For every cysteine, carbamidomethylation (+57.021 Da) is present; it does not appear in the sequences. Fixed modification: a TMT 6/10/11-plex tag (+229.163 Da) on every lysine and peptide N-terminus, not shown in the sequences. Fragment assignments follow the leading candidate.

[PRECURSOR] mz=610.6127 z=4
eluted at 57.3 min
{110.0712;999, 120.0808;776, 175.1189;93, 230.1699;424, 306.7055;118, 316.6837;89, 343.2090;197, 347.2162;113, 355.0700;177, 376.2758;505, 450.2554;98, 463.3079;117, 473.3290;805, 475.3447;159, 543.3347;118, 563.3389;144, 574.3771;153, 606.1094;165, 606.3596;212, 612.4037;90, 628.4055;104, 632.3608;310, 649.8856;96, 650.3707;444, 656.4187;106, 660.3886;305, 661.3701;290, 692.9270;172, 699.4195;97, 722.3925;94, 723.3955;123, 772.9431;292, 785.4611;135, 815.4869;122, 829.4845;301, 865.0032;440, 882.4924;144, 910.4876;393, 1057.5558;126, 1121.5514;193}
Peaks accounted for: 376.28 y1 +K, 473.33 y2 +P, 574.38 y3 +T, 543.33 b3 +LEA, 656.42 b4 +L, 785.46 b5 +E, 628.41 b7++ +LK, 692.93 b8++ +E, 772.94 b9++ +C, 829.48 b10++ +L, 865.00 b11++ +A, 347.22 y4-H2O++, 606.11 precursor-H2O++++, 606.36 precursor-NH3++++, 110.07 H immonium, 230.17 tag ion
Candidate peptides:
- LEALELKECLAHTPK: firm, 99%
Modifications: only the fixed ones | Molecular formula: C101[13C]12H190N23[15N]3O30S | Monoisotopic mass: 2438.4176 Da | Intensity explained: 51% | Bonds covered: 11 of 14 | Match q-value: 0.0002 | Protein: Glutathione S-transferase omega-1 (Gsto1, O09131) | Protein positions: 183-197 | Protein's organism: Mus musculus | Measured neutral mass: 2438.422 Da

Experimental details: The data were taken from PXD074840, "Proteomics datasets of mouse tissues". Organism: Mus musculus. Experimental condition: strain: C57BL/6N; sex: male and female mixed in TMT set. Proteolysis was carried out with trypsin. Recorded with HCD fragmentation (instrument: Orbitrap Exploris 240).